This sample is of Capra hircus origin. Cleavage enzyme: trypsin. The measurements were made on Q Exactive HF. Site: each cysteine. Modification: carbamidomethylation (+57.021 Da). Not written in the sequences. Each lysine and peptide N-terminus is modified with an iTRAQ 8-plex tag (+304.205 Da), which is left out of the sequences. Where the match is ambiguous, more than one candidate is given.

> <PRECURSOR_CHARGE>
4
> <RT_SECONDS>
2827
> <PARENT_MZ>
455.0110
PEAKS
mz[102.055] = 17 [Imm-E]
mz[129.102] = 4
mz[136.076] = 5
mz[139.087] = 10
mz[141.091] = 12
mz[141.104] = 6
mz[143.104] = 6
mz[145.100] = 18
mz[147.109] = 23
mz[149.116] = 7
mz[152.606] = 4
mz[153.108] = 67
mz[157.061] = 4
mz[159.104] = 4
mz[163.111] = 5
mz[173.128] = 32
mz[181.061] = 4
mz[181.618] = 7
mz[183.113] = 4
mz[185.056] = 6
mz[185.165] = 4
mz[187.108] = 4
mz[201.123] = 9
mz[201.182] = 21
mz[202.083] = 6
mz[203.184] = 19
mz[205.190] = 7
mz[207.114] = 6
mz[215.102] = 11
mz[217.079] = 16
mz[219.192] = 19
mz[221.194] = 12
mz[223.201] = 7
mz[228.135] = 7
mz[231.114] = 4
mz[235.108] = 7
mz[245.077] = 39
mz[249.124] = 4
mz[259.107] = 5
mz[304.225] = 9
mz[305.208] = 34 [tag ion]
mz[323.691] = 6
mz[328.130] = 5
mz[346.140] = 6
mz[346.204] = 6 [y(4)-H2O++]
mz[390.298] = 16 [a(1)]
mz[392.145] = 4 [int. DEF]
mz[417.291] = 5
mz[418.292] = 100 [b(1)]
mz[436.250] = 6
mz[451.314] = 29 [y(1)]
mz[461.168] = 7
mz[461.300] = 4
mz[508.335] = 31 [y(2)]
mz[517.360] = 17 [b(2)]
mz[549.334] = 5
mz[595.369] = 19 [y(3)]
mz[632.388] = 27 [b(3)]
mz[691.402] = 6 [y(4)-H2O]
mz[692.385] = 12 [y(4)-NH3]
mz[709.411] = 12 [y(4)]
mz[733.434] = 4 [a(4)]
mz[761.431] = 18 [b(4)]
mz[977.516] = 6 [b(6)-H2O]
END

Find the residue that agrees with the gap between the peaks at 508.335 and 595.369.
Here the gap is 87.034, a match for serine (S) with its residue mass of 87.032.

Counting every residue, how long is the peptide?
The peptide is 11 residues long.

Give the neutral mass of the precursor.
1816.015 Da, i.e. (m/z − 1.00728) × 4.

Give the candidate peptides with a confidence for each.
LVDEFSLNSGK (high, 99%)